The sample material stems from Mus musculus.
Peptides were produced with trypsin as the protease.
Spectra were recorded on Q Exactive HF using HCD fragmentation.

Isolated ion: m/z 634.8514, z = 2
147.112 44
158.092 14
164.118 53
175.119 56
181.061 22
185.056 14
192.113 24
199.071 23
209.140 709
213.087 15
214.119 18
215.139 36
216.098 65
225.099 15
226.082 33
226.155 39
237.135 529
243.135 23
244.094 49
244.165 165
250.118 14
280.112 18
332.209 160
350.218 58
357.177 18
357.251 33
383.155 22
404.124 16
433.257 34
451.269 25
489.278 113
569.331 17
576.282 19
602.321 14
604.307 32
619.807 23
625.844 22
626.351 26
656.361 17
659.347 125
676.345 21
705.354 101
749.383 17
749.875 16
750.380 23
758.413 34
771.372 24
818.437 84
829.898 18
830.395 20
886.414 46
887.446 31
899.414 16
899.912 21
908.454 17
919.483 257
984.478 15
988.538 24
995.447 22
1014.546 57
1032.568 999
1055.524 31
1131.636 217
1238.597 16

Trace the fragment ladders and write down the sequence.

Converting the precursor at m/z 634.8514 (2+) to neutral mass gives 1267.688 Da.

Series: y; read from: C-terminus; start: water plus a proton (19.018):
y1 175.119: +156.101 = R
y ion 489.278: +314.159 = a gap, perhaps K + W
y ion 604.307: +115.029 = D
y ion 705.354: +101.047 = T
y ion 818.437: +113.083 = L/I
y ion 919.483: +101.046 = T
y ion 1032.568: +113.085 = L/I
y ion 1131.636: +99.068 = V
Last y ion to MH+: 137.06 = H

b series (read from the N-terminus; start 1.007, a proton):
b2 237.135: +236.128 = a gap, perhaps H + V
b3 350.218: +113.083 = L/I
b4 451.269: +101.051 = T

Reading, N- to C-terminus: HVLTLTD<gap 314.159>R (unresolved stretches are given as masses). Any L could be I.

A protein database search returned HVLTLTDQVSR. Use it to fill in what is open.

314.159 = QVS (calculated 314.159)
Its calculated mass is 1267.688 Da, and the precursor gives 1267.688.

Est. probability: 0.99
Peak labels: y1-17 = 158.092, y1 = 175.119, a2 = 209.140, internal LT = 215.139, b2 = 237.135, b3-18 = 332.209, b3 = 350.218, b4-18 = 433.257, b4 = 451.269, y4 = 489.278, y5 = 604.307, prec-18^2+ = 625.844, prec-18^2+ 13C = 626.351, y6 = 705.354, y7 = 818.437, y8 = 919.483, y9 = 1032.568, y10 = 1131.636
Likely co-fragmented peptide: NEC(cam)FLSHKDDSPDLPK (3+), giving y1 = 147.112, b2 = 244.094, y2 = 244.165, y3 = 357.251, b3 = 404.124, y5 = 569.331, y6 = 656.361, y8 = 886.414, y11 = 1238.597